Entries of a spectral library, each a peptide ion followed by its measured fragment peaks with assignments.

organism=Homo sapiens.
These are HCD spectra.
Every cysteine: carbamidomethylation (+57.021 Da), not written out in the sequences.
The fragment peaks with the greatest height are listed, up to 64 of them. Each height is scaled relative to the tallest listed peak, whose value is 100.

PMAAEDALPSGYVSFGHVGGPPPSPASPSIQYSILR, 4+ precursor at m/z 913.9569
- 136.0755 | 7 (imm. Y);
- 141.1022 | 9 (internal PA-CO);
- 153.1019 | 6;
- 157.0967 | 5 (internal VG);
- 169.0971 | 18 (internal PA);
- 175.1188 | 10 (y1);
- 185.0921 | 7 (internal PS);
- 201.1051 | 7 (a2);
- 229.1003 | 7 (b2);
- 238.1184 | 9 (internal SPA-H2O);
- 256.1288 | 32 (internal SPA);
- 282.1447 | 6 (internal PPS);
- 288.2023 | 8 (y2);
- 300.1360 | 10 (b3);
- 371.1743 | 7 (b4);
- 377.1814 | 6;
- 379.1968 | 6 (internal PPPS);
- 401.2860 | 8 (y3);
- 488.3189 | 19 (y4);
- 500.2184 | 17 (b5);
- 504.2447 | 8 (internal PSGYV);
- 538.8080 | 38 (y9^2+);
- 571.2753 | 7;
- 573.3268 | 9;
- 582.3242 | 18 (y10^2+);
- 597.2323 | 9 (b6-H2O);
- 615.2427 | 19 (b6);
- 616.2340 | 5;
- 631.3948 | 5;
- 651.3822 | 28 (y5);
- 657.3653 | 11 (y12-H2O^2+);
- 666.3689 | 45 (y12^2+);
- 668.2693 | 9 (b7-H2O);
- 686.2784 | 15 (b7);
- 771.3721 | 7 (a8);
- 779.4399 | 34 (y6);
- 781.3365 | 8;
- 799.3644 | 55 (b8);
- 827.5130 | 13;
- 892.5249 | 13 (y7);
- 909.7150 | 7;
- 909.9532 | 8;
- 910.2003 | 7;
- 946.1580 | 5;
- 972.4512 | 29 (b20^2+);
- 979.5567 | 17 (y8);
- 1020.4900 | 5;
- 1021.4819 | 8;
- 1040.4725 | 5 (b11);
- 1076.6080 | 100 (y9);
- 1145.5325 | 9;
- 1146.5608 | 6;
- 1152.5424 | 11 (b24-H2O^2+);
- 1161.5479 | 19 (b24^2+);
- 1163.6428 | 34 (y10);
- 1203.5352 | 5 (b12);
- 1234.6801 | 14 (y11);
- 1289.6075 | 6;
- 1331.7310 | 22 (y12);
- 1419.7324 | 7;
- 1505.7230 | 6;
- 1506.7249 | 6;
- 1523.7239 | 8;
- 1524.7357 | 8
How sure: 99%

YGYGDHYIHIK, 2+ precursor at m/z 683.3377
- 110.0716 | 58 (imm. H);
- 120.0806 | 29;
- 129.1026 | 57 (y1-H2O);
- 130.0862 | 18 (y1-NH3);
- 136.0757 | 92 (imm. Y);
- 145.0970 | 11;
- 147.1127 | 51 (y1);
- 149.0453 | 9;
- 167.0553 | 16;
- 169.1335 | 8;
- 173.0912 | 7;
- 175.1189 | 36;
- 185.0915 | 9;
- 199.1810 | 7;
- 200.1398 | 10;
- 201.1223 | 10;
- 221.0905 | 9 (b2);
- 225.0431 | 44;
- 228.1344 | 10;
- 239.0941 | 61;
- 241.0897 | 8;
- 244.1294 | 14;
- 251.1497 | 18 (internal IH);
- 260.1966 | 33 (y2);
- 296.1033 | 8;
- 299.0613 | 31;
- 342.1051 | 29;
- 355.0686 | 32;
- 355.5619 | 8;
- 359.0280 | 39;
- 361.1516 | 11;
- 397.2549 | 17 (y3);
- 399.2603 | 11;
- 405.7381 | 11 (y6^2+);
- 429.0878 | 51;
- 449.8925 | 13;
- 471.1924 | 10;
- 472.2111 | 10;
- 486.2946 | 9;
- 491.7615 | 9 (y8^2+);
- 510.3448 | 11 (y4);
- 539.7408 | 31;
- 545.2675 | 10;
- 553.7374 | 81 (b9^2+);
- 573.2885 | 50 (y9^2+);
- 588.7698 | 10;
- 601.8011 | 37 (y10^2+);
- 633.7727 | 100;
- 641.2920 | 16;
- 655.4048 | 17;
- 673.4055 | 12 (y5);
- 674.3242 | 12 (prec-H2O^2+);
- 674.8303 | 40 (prec-NH3^2+);
- 740.3446 | 12;
- 810.4503 | 13 (y6);
- 848.7994 | 9;
- 853.4355 | 10;
- 925.4418 | 11;
- 969.4097 | 18 (b8);
- 982.5067 | 34 (y8);
- 1106.4543 | 27 (b9);
- 1107.4823 | 15;
- 1139.5525 | 11;
- 1238.5681 | 12
How sure: 99%